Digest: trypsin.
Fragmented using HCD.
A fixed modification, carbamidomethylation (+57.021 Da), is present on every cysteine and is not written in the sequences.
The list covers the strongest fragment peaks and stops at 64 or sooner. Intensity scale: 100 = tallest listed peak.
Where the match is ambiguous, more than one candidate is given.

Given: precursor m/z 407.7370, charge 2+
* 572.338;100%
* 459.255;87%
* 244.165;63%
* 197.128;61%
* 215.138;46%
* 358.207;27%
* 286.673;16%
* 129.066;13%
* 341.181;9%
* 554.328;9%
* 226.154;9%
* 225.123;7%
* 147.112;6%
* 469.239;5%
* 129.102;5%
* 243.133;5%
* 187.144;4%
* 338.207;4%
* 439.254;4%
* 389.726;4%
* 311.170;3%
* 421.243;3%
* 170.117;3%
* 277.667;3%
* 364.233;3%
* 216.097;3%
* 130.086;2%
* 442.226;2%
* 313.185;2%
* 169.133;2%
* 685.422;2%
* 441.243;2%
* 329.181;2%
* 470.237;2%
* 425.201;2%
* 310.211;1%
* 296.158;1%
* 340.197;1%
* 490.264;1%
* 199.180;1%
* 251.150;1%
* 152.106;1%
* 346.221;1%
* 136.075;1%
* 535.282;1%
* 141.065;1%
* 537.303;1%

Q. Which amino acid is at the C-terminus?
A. Lysine (K)

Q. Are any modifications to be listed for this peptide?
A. The answer is no.

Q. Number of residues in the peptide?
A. Number of residues: 7.

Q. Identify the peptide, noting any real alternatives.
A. EILTNPK (prob. 99%)

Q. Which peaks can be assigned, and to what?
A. [(147.11, "y1"), (244.17, "y2"), (358.21, "y3"), (459.26, "y4"), (572.34, "y5"), (286.67, "y5^2"), (685.42, "y6"), (243.13, "b2"), (129.10, "y1-H2O"), (130.09, "y1-NH3"), (226.15, "y2-H2O"), (340.20, "y3-H2O"), (341.18, "y3-NH3"), (441.24, "y4-H2O"), (442.23, "y4-NH3"), (554.33, "y5-H2O"), (277.67, "y5-H2O^2"), (225.12, "b2-H2O"), (338.21, "b3-H2O"), (439.25, "b4-H2O"), (215.14, "a2"), (216.10, "internal TN"), (311.17, "internal LTN-H2O"), (329.18, "internal LTN")]

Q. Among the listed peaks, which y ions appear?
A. y1, y2, y3, y4, y5 and y6.

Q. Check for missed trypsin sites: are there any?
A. Count: 0.

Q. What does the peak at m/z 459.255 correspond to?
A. The signal at m/z 459.255 is annotated y4: the last 4 residues (TNPK), charge 1+.

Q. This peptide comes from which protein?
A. Putative nucleotidyltransferase MAB21L1 (MAB21L1, Q13394), residues 348 to 354 (not unique: other genes encoding it, 1).